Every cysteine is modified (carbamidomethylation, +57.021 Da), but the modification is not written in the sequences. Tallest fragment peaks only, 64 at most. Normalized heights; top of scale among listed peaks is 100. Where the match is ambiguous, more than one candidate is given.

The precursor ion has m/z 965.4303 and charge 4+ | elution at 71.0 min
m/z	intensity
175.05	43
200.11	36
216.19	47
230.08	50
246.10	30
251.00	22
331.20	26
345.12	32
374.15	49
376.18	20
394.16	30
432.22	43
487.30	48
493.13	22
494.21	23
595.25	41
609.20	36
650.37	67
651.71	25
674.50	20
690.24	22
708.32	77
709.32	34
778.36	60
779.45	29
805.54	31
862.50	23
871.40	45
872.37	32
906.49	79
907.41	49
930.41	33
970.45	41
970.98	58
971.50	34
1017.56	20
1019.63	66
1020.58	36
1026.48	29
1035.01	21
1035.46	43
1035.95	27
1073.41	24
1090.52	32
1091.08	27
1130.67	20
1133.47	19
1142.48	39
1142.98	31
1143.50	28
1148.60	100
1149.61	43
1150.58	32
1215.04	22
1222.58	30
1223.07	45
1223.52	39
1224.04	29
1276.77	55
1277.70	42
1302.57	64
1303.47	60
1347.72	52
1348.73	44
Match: SKDYDVYSDNDICSQESEDNFAKELQQYIQAR (0.99)
PTMs: only the fixed ones
Formula: C163H244N44O63S
Cleavages seen: 24 of 31
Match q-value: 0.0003
Species: Homo sapiens
Observed mass: 3857.692 Da
Ion assignments: y1 (175.05), b2 (216.19), y2 (246.10), b3 (331.20), y3 (374.15), y4 (487.30), b4 (494.21), b5 (609.20), y5 (650.37), b11++ (651.71), y11++ (674.50), b6-H2O or y17+++ (690.24), b6 (708.32), b6 isotope (709.32), y6 (778.36), y6 isotope (779.45), y14++ (862.50), b7 (871.40), b7 isotope (872.37), y7 (906.49), y7 isotope (907.41), y16++ (970.98), y8 (1019.63), y8 isotope (1020.58), y17-NH3++ or y17-H2O++ (1026.48), y17++ (1035.46), b9 (1073.41), y9-H2O (1130.67), y19-H2O++ (1133.47), y19++ (1142.48), y9 (1148.60), y9 isotope (1149.61), y20++ (1222.58), y10 (1276.77), y10 isotope (1277.70), b11 (1302.57), b11 isotope (1303.47), y11 (1347.72), y11 isotope (1348.73)

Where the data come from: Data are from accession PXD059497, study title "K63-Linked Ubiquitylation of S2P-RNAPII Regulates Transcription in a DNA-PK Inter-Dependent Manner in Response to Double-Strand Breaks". Organism(s): Homo sapiens. Sample details: strain: U2OS; material: cell lysate immunoprecipitate; treatment: neocarzinostatin; time: 2 h; antibody: control IgG; extract: immunoprecipitation, on-bead digestion. Proteolysis: trypsin. Acquisition: HCD on Orbitrap Fusion Lumos. Low-resolution MS/MS; allow 0.5 m/z on fragment masses.